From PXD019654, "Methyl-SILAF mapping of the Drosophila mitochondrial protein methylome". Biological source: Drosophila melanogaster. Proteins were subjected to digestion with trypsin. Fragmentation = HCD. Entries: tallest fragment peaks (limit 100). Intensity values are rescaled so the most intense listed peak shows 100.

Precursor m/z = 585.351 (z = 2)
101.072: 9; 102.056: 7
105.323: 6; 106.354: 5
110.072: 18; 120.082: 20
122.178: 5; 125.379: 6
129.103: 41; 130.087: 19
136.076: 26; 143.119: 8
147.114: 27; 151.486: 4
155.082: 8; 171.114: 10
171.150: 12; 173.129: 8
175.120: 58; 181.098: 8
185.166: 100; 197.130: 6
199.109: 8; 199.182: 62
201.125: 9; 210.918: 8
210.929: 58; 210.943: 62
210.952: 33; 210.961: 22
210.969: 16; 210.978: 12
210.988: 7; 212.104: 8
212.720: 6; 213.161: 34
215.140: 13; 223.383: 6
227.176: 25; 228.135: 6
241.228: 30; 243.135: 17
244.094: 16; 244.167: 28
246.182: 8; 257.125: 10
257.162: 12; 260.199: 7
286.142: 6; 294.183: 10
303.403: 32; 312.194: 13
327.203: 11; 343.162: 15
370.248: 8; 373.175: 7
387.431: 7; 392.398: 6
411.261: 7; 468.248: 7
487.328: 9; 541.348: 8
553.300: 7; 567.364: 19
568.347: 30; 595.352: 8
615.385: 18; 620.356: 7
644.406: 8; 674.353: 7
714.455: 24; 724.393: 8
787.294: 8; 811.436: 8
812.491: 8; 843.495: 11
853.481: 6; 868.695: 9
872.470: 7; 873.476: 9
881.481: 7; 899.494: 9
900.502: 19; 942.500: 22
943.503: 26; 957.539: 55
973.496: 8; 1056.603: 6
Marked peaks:
m/z 147.114: y1
m/z 246.182: y2
m/z 487.328: y4
m/z 615.385: y5
m/z 714.455: y6
m/z 843.495: y7
m/z 957.539: y8
m/z 1056.603: y9
m/z 213.161: b2
m/z 327.203: b3
m/z 811.436: b7
m/z 129.103: y1-H2O
m/z 130.087: y1-NH3
m/z 185.166: a2
m/z 343.162: int VNE
m/z 101.072: Q immonium
m/z 102.056: E immonium
Putative peptide: LVNEVQQLVK
How sure: very strong, 99%
Modified residues: none | Chemical formula: C52H92N14O16 | Calculated mass: 1168.6816 Da | Share of listed intensity explained: 28% | Backbone bonds with an ion: 9 of 9 | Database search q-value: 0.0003 | Precursor neutral mass: 1168.687 Da | Order not shown by the fragments: none